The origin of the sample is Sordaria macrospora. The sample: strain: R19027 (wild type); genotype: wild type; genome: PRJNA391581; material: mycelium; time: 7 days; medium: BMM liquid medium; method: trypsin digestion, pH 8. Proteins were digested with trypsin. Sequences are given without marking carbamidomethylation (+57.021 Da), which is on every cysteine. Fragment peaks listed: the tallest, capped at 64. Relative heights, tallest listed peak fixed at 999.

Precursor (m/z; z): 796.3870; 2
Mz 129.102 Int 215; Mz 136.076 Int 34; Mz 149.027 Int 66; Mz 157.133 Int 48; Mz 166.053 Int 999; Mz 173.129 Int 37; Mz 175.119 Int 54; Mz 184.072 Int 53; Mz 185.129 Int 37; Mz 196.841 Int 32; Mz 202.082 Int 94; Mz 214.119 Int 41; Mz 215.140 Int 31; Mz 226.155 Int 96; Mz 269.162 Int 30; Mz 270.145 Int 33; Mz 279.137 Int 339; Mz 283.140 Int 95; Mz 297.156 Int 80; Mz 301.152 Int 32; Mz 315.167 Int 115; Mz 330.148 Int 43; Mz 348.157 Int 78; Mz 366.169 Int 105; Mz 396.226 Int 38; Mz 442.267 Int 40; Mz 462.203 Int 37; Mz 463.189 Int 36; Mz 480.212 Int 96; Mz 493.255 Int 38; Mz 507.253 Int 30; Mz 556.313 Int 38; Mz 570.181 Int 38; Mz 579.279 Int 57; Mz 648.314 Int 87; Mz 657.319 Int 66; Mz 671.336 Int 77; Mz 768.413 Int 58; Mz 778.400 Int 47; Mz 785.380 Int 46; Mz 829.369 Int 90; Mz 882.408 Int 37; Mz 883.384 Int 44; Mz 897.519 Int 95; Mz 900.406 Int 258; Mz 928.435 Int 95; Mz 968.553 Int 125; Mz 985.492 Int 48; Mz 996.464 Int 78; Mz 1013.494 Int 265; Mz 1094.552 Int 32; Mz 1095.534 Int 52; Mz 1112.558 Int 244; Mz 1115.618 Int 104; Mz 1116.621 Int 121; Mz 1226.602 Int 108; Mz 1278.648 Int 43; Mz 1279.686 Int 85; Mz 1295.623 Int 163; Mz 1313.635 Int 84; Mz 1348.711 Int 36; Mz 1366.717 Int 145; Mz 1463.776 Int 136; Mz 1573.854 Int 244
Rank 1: ALKENDNDIVNSIM(+15.99) [firm]
PTMs: oxidation on M14; Calculated monoisotopic mass: 1590.7559 Da; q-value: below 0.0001; Protein match: Nascent polypeptide-associated complex subunit alpha (SMACR_01320, A0A8S8ZSP6); Location: 183-196; Organism: Sordaria macrospora; Specificity: one end was not made by the enzyme; Order taken from the database: A1-L2, K3-E4
Matched peaks: 166.053 y1, 279.137 y2, 366.169 y3, 480.212 y4, 579.279 y5, 185.129 b2, 442.267 b4, 556.313 b5, 671.336 b6, 785.380 b7, 900.406 b8, 1013.494 b9, 507.253 b9++, 1112.558 b10, 1226.602 b11, 1313.635 b12, 657.319 b12++, 215.140 y2-CH4SO, 348.157 y3-H2O, 462.203 y4-H2O, 463.189 y4-NH3, 883.384 b8-NH3, 996.464 b9-NH3, 1094.552 b10-H2O, 1095.534 b10-NH3, 1295.623 b12-H2O, 648.314 b12-H2O++, 157.133 a2, 985.492 a9, 184.072 int NS-H2O, 202.082 int NS, 214.119 int VN, 283.140 int VNS-H2O, 297.156 int NSI-H2O, 301.152 int VNS, 315.167 int NSI